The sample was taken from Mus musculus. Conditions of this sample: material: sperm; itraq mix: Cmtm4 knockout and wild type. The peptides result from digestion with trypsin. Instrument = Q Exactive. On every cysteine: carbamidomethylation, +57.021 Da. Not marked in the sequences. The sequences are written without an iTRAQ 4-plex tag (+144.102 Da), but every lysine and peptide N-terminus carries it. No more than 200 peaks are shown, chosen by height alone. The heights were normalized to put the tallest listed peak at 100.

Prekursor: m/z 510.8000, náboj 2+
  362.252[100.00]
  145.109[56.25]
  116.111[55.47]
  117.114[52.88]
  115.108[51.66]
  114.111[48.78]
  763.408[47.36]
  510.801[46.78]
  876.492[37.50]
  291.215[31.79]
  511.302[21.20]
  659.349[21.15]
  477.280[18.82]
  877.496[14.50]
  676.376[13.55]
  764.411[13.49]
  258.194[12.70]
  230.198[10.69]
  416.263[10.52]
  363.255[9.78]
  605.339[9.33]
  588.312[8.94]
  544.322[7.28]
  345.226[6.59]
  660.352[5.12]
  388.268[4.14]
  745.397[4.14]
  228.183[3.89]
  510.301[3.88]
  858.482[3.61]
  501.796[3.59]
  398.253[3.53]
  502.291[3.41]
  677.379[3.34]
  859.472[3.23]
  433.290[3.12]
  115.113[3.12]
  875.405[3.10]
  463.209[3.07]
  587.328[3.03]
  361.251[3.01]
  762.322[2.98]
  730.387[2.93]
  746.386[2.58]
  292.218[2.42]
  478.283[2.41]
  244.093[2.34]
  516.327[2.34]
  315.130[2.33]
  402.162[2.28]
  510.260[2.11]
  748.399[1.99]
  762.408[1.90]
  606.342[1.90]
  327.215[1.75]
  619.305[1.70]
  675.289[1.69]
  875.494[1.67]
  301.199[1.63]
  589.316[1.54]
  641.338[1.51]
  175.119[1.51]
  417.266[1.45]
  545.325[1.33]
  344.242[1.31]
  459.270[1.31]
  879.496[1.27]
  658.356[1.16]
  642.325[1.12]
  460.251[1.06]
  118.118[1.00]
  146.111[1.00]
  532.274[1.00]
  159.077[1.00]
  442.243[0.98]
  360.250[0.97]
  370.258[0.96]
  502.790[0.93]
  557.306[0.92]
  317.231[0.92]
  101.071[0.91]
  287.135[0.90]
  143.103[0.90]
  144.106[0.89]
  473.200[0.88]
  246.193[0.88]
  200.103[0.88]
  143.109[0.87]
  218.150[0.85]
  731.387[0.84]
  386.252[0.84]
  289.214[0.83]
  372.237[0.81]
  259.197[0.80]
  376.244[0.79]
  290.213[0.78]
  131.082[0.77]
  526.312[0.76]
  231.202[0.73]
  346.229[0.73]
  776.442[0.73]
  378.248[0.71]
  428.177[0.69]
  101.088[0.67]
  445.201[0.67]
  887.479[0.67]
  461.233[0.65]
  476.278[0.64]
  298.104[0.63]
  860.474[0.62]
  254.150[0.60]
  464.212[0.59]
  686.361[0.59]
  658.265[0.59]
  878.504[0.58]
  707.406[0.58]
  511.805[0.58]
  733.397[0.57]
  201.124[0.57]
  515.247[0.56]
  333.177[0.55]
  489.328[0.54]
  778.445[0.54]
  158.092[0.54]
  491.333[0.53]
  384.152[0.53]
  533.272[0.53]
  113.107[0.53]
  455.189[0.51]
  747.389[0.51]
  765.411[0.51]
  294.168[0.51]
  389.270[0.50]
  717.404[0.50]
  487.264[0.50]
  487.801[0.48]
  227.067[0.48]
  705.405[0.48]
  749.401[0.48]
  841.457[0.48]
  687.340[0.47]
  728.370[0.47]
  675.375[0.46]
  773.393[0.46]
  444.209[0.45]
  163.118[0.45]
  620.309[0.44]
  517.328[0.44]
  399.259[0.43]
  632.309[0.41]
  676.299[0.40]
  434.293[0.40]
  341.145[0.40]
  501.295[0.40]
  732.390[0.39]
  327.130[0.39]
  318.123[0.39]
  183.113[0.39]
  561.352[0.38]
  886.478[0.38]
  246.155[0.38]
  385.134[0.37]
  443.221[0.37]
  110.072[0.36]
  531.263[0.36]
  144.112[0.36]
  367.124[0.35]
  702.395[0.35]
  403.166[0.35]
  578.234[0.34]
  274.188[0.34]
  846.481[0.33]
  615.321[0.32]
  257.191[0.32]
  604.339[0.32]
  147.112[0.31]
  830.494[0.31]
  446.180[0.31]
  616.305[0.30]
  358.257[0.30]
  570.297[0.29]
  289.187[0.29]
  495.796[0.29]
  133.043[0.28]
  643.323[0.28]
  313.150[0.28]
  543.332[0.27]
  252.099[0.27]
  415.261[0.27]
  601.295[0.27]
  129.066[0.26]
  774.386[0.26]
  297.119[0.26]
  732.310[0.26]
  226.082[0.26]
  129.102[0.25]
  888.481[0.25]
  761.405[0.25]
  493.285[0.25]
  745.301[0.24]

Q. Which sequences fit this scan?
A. {"ISAQDAK": "99%"}

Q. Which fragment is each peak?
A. [(101.071, "imm Q"), (114.111, "reporter ion"), (115.108, "reporter ion"), (115.113, "reporter ion"), (116.111, "reporter ion"), (117.114, "reporter ion"), (118.118, "reporter ion isotope"), (131.082, "int SA-CO"), (145.109, "tag ion"), (146.111, "tag ion isotope"), (159.077, "int SA"), (200.103, "int AQ"), (230.198, "a1"), (231.202, "a1 isotope"), (244.093, "int QD"), (258.194, "b1"), (259.197, "b1 isotope"), (274.188, "y1-NH3"), (287.135, "int SAQ"), (291.215, "y1"), (292.218, "y1 isotope"), (294.168, "y4-H2O++"), (315.130, "int AQD"), (317.231, "a2"), (327.215, "b2-H2O"), (344.242, "y2-H2O"), (345.226, "b2"), (346.229, "b2 isotope"), (362.252, "y2"), (363.255, "y2 isotope"), (388.268, "a3"), (389.270, "a3 isotope"), (398.253, "b3-H2O"), (399.259, "b3-H2O isotope"), (402.162, "int SAQD"), (403.166, "int SAQD isotope"), (416.263, "b3"), (417.266, "b3 isotope"), (459.270, "y3-H2O"), (460.251, "y3-NH3"), (477.280, "y3"), (478.283, "y3 isotope"), (501.796, "p-H2O++"), (502.291, "p-NH3++"), (502.790, "p-NH3++ isotope"), (510.801, "p++"), (511.302, "p++ isotope"), (511.805, "p++ 2nd isotope"), (516.327, "a4"), (517.328, "a4 isotope"), (526.312, "b4-H2O"), (544.322, "b4"), (545.325, "b4 isotope"), (587.328, "y4-H2O"), (588.312, "y4-NH3"), (589.316, "y4-NH3 isotope"), (605.339, "y4"), (606.342, "y4 isotope"), (641.338, "b5-H2O"), (642.325, "b5-NH3"), (643.323, "b5-NH3 isotope"), (659.349, "b5"), (660.352, "b5 isotope"), (676.376, "y5"), (677.379, "y5 isotope"), (702.395, "a6"), (730.387, "b6"), (731.387, "b6 isotope"), (732.390, "b6 2nd isotope"), (745.397, "y6-H2O"), (746.386, "y6-NH3"), (747.389, "y6-NH3 isotope"), (763.408, "y6"), (764.411, "y6 isotope"), (765.411, "y6 2nd isotope")]

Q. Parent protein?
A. Enoyl-CoA hydratase, mitochondrial (Echs1, Q8BH95), residues 198 to 204.

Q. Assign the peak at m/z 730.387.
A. The identity of the m/z 730.387 peak is b6: the first 6 residues (ISAQDA), charge 1+.

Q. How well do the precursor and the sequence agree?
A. The m/z should be 510.8000 in theory, so the error is 0.0 ppm.